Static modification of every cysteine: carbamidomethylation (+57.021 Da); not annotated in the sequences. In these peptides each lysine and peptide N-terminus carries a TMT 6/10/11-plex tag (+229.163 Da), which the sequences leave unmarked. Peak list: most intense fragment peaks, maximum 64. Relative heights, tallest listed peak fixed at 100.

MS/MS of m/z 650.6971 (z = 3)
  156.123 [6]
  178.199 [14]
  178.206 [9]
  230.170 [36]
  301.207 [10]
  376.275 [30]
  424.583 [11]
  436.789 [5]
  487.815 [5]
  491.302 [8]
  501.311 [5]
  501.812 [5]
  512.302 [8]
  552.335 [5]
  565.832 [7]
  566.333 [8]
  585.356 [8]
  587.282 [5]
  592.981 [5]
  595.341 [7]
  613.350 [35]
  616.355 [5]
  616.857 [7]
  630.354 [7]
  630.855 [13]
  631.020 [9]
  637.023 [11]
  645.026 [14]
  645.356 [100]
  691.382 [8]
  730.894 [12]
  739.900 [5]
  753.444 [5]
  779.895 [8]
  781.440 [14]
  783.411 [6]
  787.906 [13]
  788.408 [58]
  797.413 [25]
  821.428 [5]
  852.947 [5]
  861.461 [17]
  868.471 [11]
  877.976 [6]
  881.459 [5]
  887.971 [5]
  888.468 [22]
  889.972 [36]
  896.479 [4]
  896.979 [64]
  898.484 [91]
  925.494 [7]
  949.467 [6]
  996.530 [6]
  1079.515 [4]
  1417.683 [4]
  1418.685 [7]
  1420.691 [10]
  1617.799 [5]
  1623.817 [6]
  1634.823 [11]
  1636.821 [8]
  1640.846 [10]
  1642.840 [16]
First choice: RKEEEEAEDK (0.90)
Mods: only the fixed ones | Calculated mass: 1949.0674 Da | Mass error: +1.1 ppm | Bonds covered: 6 of 9 | From protein: Calreticulin (Calr, P14211) | Residues: 376-385
Ions assigned:
* 376.28 = y1
* 491.30 = y2
* 691.38 = y4
* 949.47 = y6
* 436.79 = b3++
* 501.31 = b4++
* 565.83 = b5++
* 630.35 = b6++
* 787.91 = b9++
* 645.03 = precursor-NH3+++
* 230.17 = whole tag
* 501.81 = b4++ iso1
* 566.33 = b5++ iso1

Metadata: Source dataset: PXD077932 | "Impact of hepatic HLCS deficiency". This sample is of Mus musculus origin. The sample: run type: fraction series; material: liver; genotype: Hlcs floxed; time: 24 h fasted; tmt mix: eGFP-injected control and iCre-injected Hlcs liver knockout; fraction: 18. Digestion: trypsin. Instrument = Orbitrap Fusion Lumos; fragmentation = HCD.